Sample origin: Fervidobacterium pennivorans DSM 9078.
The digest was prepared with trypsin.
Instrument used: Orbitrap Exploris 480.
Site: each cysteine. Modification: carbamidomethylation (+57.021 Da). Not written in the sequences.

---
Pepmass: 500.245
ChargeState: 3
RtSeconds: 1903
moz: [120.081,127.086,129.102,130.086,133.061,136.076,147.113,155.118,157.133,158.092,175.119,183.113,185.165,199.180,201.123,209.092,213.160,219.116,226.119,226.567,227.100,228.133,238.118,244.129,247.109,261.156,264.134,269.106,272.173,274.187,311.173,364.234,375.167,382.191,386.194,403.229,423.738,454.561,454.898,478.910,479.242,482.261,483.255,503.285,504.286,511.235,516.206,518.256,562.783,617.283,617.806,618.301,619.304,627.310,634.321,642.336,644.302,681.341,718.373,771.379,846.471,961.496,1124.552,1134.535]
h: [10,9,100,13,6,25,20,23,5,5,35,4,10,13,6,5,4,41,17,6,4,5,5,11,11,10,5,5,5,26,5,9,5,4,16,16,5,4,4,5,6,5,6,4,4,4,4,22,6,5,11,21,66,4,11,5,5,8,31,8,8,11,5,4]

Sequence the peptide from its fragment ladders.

Precursor (3+) at m/z 500.245: neutral mass 1497.713 Da.

The y ions, taken from the C-terminus, build up from water plus a proton (19.018):
y1 175.119: +156.101 = R
y2 274.187: +99.068 = V
y3 403.229: +129.042 = E
y4 518.256: +115.027 = D
y5 619.304: +101.048 = T
y6 718.373: +99.069 = V
y7 846.471: +128.098 = K
y8 961.496: +115.025 = D
y9 1124.552: +163.056 = Y
What is left from the last y ion to MH+: 374.17 = a gap, left open

With a proton (1.007) as the starting point, the b ladder from the N-terminus reads:
b2 247.109: +246.102 = possibly M(+15.99) + V
b3 375.167: +128.058 = Q

Partial sequence: (246.102 Da)QYDKVTDEVR.

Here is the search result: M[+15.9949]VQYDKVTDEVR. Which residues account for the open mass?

Gap 246.102 -> M[+15.9949]V (246.104)
Calculated mass 1497.713 Da; observed 1497.713 Da.

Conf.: 0.99
Interpreted peaks: immonium Y = 136.076; y1-NH3 = 158.092; y1 = 175.119; b2-CH4SO = 183.113; internal-VT = 201.123; a2 = 219.116; internal-VQ = 228.133; internal-DK = 244.129; b2 = 247.109; y2 = 274.187; b3-CH4SO = 311.173; b3 = 375.167; y3 = 403.229; y7(2+) = 423.738; parent-CH4SO(3+) = 478.910; parent-CH4SO(3+) M+1 = 479.242; y4 = 518.256; y9(2+) = 562.783; y10-H2O(2+) = 617.806; y10-NH3(2+) = 618.301; y5 = 619.304; y6 = 718.373; y7 = 846.471; y8 = 961.496; y9 = 1124.552